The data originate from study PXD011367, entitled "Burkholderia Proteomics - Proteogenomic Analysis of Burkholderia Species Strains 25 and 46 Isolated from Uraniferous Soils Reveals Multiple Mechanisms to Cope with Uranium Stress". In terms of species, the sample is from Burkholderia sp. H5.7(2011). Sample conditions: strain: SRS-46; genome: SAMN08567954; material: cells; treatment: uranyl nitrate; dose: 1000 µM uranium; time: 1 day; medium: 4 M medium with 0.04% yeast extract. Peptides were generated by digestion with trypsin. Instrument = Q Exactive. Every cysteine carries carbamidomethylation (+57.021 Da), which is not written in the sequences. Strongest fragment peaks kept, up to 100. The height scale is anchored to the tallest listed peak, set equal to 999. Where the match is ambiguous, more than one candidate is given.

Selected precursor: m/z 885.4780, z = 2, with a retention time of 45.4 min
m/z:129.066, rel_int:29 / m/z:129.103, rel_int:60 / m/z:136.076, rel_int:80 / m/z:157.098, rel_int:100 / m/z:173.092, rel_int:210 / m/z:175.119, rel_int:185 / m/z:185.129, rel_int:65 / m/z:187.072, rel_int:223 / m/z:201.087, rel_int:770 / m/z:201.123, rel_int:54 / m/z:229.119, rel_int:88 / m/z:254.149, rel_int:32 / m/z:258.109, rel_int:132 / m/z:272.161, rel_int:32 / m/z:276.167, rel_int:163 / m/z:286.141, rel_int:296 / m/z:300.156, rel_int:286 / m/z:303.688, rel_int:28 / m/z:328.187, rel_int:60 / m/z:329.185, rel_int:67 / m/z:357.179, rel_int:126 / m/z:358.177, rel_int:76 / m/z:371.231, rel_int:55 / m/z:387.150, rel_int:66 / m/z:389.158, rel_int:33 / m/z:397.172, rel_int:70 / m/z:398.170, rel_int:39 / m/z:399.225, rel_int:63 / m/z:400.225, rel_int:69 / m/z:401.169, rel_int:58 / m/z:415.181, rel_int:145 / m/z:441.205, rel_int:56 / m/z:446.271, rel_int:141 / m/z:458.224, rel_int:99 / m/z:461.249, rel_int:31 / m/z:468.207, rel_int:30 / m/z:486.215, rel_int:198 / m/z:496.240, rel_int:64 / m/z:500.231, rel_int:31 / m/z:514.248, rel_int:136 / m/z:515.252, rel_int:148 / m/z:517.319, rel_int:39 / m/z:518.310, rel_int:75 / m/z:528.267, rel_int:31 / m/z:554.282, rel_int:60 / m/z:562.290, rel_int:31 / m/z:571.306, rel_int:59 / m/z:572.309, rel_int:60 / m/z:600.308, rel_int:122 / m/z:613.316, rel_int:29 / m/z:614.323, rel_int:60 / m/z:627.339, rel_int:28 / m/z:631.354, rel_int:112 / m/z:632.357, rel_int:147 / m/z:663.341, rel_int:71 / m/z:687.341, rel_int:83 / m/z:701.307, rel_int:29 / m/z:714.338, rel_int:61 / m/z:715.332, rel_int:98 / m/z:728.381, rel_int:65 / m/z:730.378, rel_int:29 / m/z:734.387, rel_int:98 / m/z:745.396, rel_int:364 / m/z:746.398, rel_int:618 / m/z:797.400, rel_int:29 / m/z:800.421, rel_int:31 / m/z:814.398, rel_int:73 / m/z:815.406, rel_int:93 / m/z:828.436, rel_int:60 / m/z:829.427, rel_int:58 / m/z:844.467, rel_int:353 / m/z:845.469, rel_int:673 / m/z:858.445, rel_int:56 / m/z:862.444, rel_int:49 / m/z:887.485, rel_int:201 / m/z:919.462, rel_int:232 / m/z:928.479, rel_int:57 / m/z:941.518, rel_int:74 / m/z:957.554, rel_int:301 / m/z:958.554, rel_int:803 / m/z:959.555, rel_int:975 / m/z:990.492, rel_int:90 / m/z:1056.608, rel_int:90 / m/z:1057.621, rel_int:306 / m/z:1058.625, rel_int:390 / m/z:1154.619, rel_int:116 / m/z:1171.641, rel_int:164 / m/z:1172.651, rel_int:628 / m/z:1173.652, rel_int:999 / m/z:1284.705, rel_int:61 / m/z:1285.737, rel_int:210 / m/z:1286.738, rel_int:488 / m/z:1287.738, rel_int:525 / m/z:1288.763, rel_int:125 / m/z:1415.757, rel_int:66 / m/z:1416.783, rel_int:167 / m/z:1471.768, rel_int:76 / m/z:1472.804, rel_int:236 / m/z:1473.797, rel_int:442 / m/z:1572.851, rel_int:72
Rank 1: AEVGEIDVLVNNAGITR
Estimated probability: 99%
Theoretical neutral mass: 1768.9319 Da | Precursor mass error: +5.4 ppm | Bonds covered: 14 of 16 | Stretches of unproven order: A1-E2, G14-I15
Peak labels: a(2) = 173.092 | y(1) = 175.119 | b(2) = 201.087 | a(3) = 272.161 | y(2) = 276.167 | int EVG = 286.141 | b(3) = 300.156 | int IDV = 328.187 | b(4) = 357.179 | int VGEI = 399.225 | int EVGE = 415.181 | y(4) = 446.271 | a(5) = 458.224 | b(5)-18 = 468.207 | b(5) = 486.215 | y(5) = 517.319 | y(6)-17 = 614.323 | y(6) = 631.354 | b(7) = 714.338 | y(7)-17 = 728.381 | y(7) = 745.396 | y(8) = 844.467 | y(9) = 957.554 | y(10) = 1056.608 | y(11)-17 = 1154.619 | y(11) = 1171.641 | y(12) = 1284.705